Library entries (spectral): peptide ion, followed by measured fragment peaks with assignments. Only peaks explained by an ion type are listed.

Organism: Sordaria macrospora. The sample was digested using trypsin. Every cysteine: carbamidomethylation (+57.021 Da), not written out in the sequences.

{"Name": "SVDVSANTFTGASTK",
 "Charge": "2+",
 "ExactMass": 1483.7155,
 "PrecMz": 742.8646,
 "peak_list": [[129.102, 2, "y1-H2O"], [147.113, 2, "y1"], [159.113, 70, "a2"], [187.107, 73, "b2"], [215.103, 12, "internal VD"], [230.149, 3, "y2-H2O"], [248.160, 3, "y2"], [284.124, 7, "b3-H2O"], [302.134, 100, "b3"], [335.192, 13, "y3"], [373.209, 11, "a4"], [383.196, 1, "b4-H2O"], [401.203, 6, "b4"], [406.229, 5, "y4"], [463.250, 18, "y5"], [470.224, 2, "b5-H2O"], [488.235, 3, "b5"], [541.259, 2, "b6-H2O"], [546.282, 1, "y6-H2O"], [564.297, 24, "y6"], [711.365, 21, "y7"], [794.396, 1, "y8-H2O"], [812.416, 19, "y8"], [908.444, 5, "y9-H2O"], [909.425, 5, "y9-NH3"], [926.457, 34, "y9"], [979.486, 2, "y10-H2O"], [980.464, 4, "y10-NH3"], [997.493, 37, "y10"], [1066.515, 12, "y11-H2O"], [1067.503, 9, "y11-NH3"], [1084.525, 96, "y11"], [1183.590, 14, "y12"], [1280.610, 3, "y13-H2O"], [1298.617, 29, "y13"]]}
Confidence in the match: secure, 99%

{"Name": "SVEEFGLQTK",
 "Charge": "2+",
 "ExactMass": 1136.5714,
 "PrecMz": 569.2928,
 "peak_list": [[84.044, 4, "Imm-E-H2O"], [84.081, 1, "Imm-K-NH3"], [86.097, 7, "Imm-L/I"], [101.071, 2, "Imm-Q"], [102.055, 4, "Imm-E"], [120.081, 10, "Imm-F"], [129.102, 3, "y1-H2O"], [130.086, 2, "y1-NH3"], [147.113, 3, "y1"], [159.112, 100, "a2"], [187.108, 33, "b2"], [230.114, 1, "internal QT"], [231.098, 3, "internal EE-CO"], [241.081, 7, "internal EE-H2O"], [248.159, 7, "y2"], [259.091, 7, "internal EE"], [316.150, 6, "b3"], [347.197, 4, "y6++"], [358.207, 6, "y3-H2O"], [359.192, 6, "y3-NH3"], [376.218, 9, "y3"], [388.149, 4, "internal EEF-H2O"], [406.161, 2, "internal EEF"], [427.183, 1, "b4-H2O"], [446.238, 3, "internal FGLQ"], [476.244, 6, "y8++"], [489.302, 4, "y4"], [546.323, 25, "y5"], [675.383, 1, "y6-H2O"], [693.392, 25, "y6"], [804.424, 6, "y7-H2O"], [822.438, 15, "y7"], [933.466, 10, "y8-H2O"], [951.475, 28, "y8"]]}
Confidence in the match: secure, 99%

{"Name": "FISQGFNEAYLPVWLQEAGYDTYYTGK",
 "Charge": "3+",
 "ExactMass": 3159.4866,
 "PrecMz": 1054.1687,
 "peak_list": [[240.097, 4, "internal QE-H2O"], [242.150, 5, "internal LQ"], [258.108, 9, "internal QE"], [261.160, 8, "b2"], [272.175, 12, "internal WL-CO"], [300.171, 13, "internal WL"], [305.182, 49, "y3"], [315.131, 4, "internal NEA"], [383.208, 34, "internal PVW"], [450.232, 3, "y4-H2O"], [468.242, 44, "y4"], [496.292, 14, "internal LPVW"], [624.350, 10, "internal PVWLQ"], [631.308, 7, "y5"], [732.352, 29, "y6"], [753.394, 14, "internal PVWLQE"], [847.379, 43, "y7"], [923.418, 9, "b8"], [977.436, 3, "b9-NH3"], [993.438, 5, "y8-NH3"], [994.445, 15, "b9"], [1010.445, 29, "y8"], [1067.465, 100, "y9"], [1138.505, 59, "y10"], [1157.519, 36, "b10"], [1249.521, 6, "y11-H2O"], [1252.606, 6, "b11-H2O"], [1253.582, 8, "b11-NH3"], [1254.594, 12, "b11-NH3 isotope"], [1267.550, 25, "y11"], [1270.589, 20, "b11"], [1378.556, 20, "y12-NH3"], [1395.594, 34, "y12"], [1466.712, 14, "b13"], [1508.675, 10, "y13"]]}
Confidence in the match: secure, 99%

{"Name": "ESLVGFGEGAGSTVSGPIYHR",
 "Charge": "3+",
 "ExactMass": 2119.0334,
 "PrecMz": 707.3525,
 "peak_list": [[173.128, 4, "internal SL-CO"], [175.119, 20, "y1"], [177.102, 7, "internal GF-CO"], [187.072, 7, "internal GE"], [189.087, 4, "a2"], [199.071, 22, "b2-H2O"], [201.123, 6, "internal SL"], [205.097, 5, "internal GF"], [217.081, 12, "b2"], [244.091, 6, "internal GEG"], [262.118, 4, "internal GFG"], [330.166, 18, "b3"], [411.225, 10, "b4-H2O"], [468.246, 8, "b5-H2O"], [475.242, 21, "y3"], [685.379, 26, "y5"], [742.400, 40, "y6"], [744.364, 8, "y15++"], [812.403, 4, "y7-NH3"], [829.432, 100, "y7"], [928.499, 31, "y8"], [1029.543, 32, "y9"], [1116.574, 16, "y10"], [1173.599, 42, "y11"], [1301.663, 13, "y13"], [1673.795, 7, "y17-H2O"], [1691.812, 33, "y17"]]}
Confidence in the match: secure, 99%

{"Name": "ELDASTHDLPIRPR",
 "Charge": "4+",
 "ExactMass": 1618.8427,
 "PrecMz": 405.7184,
 "peak_list": [[131.082, 1, "internal AS-CO"], [141.065, 15, "internal AS-H2O"], [159.076, 46, "internal AS"], [175.119, 3, "y1"], [187.071, 23, "internal DA"], [201.124, 3, "internal LD-CO"], [215.139, 20, "a2"], [225.123, 24, "b2-H2O"], [229.117, 3, "internal LD"], [239.113, 7, "internal TH"], [253.092, 6, "internal HD"], [272.170, 4, "y2"], [311.195, 2, "y5-NH3++"], [340.150, 9, "b3-H2O"], [354.141, 2, "internal THD"], [397.891, 15, "y10+++"], [411.246, 2, "y3-NH3"], [421.569, 11, "y11+++"], [433.763, 32, "y7++"], [441.173, 7, "internal STHD"], [459.913, 18, "y12+++"], [493.779, 2, "y8-NH3++"], [524.334, 2, "y4-NH3"], [544.307, 2, "y9-NH3++"], [587.821, 3, "y10-NH3++"], [621.384, 9, "y5-NH3"], [631.845, 2, "y11++"], [638.411, 24, "y5"], [734.457, 2, "y6-NH3"], [751.495, 78, "y6"], [849.485, 6, "y7-NH3"], [866.508, 6, "y7"], [1003.578, 100, "y8"], [1104.624, 67, "y9"], [1191.652, 57, "y10"], [1359.716, 19, "y12-H2O"]]}
Confidence in the match: secure, 99%

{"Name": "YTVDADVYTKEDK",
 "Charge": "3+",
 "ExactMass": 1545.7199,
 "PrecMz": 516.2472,
 "peak_list": [[129.102, 12, "y1-H2O"], [130.086, 4, "y1-NH3"], [136.075, 100, "Imm-Y"], [147.113, 7, "y1"], [159.076, 6, "internal DA-CO"], [173.128, 30, "internal TV-CO"], [183.113, 3, "internal TV-H2O"], [187.071, 7, "internal DA"], [187.107, 8, "internal VD-CO"], [201.123, 8, "internal TV"], [215.103, 14, "internal VD"], [230.150, 3, "internal TK"], [237.123, 33, "a2"], [247.107, 9, "b2-H2O"], [262.140, 11, "y2"], [265.118, 14, "b2"], [286.140, 4, "internal VDA"], [302.098, 14, "internal DAD"], [316.149, 5, "internal TVD"], [346.177, 2, "b3-H2O"], [359.193, 1, "internal TKE"], [373.171, 10, "y3-H2O"], [391.182, 6, "y3"], [401.166, 12, "internal VDAD"], [441.732, 1, "y7++"], [474.220, 2, "internal TKED"], [501.262, 3, "y4-H2O"], [519.280, 7, "y4"], [522.260, 3, "internal YTKE"], [583.266, 1, "y10-H2O++"], [592.275, 6, "y10++"], [602.315, 2, "y5-H2O"], [620.325, 19, "y5"], [637.284, 3, "a6"], [665.278, 3, "b6"], [765.373, 6, "y6-H2O"], [783.386, 38, "y6"], [882.448, 19, "y7"], [997.488, 16, "y8"], [1068.523, 22, "y9"], [1165.528, 4, "y10-H2O"], [1183.554, 35, "y10"], [1282.618, 6, "y11"]]}
Confidence in the match: secure, 99%